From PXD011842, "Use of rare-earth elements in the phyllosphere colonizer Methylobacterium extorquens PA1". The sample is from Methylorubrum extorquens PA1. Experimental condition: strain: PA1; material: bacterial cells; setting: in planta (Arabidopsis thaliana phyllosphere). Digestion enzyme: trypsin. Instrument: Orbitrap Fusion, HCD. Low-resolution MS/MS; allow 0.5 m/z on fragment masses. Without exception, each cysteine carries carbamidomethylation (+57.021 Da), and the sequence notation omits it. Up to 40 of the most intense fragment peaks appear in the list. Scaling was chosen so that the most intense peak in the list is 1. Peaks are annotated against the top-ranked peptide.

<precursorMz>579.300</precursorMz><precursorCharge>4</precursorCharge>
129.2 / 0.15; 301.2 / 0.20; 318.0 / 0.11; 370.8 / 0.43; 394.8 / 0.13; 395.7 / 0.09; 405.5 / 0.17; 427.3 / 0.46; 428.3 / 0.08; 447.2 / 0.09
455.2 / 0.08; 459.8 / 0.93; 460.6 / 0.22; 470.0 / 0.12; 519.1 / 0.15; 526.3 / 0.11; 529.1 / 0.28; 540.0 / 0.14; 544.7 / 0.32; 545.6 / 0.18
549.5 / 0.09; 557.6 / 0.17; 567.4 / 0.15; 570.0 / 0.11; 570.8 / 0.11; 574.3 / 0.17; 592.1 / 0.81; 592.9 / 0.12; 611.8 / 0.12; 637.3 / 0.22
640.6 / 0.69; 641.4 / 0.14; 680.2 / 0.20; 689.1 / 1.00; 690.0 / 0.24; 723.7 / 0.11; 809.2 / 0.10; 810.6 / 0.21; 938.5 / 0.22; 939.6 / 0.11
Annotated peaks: 689.1 y12^2, 459.8 y12^3, 592.1 y10^2, 640.6 y11^2, 427.3 y11^3, 370.8 y6^2, 938.5 b9, 405.5 b8^2, 470.0 b9^2, 939.6 b9 iso1, 526.3 b5
Best hit: KPKGDGPEEPPPETDLPAQRR
Confidence in the match: strong, 90%
Other contenders: n/a
Modified residues: none; Chemical formula: C99H160N30O34; Bond coverage: 6 of 20; Measured neutral mass: 2313.171 Da; Stretches of unproven order: K1-D5, G6-E8, P12-D15, L16-R21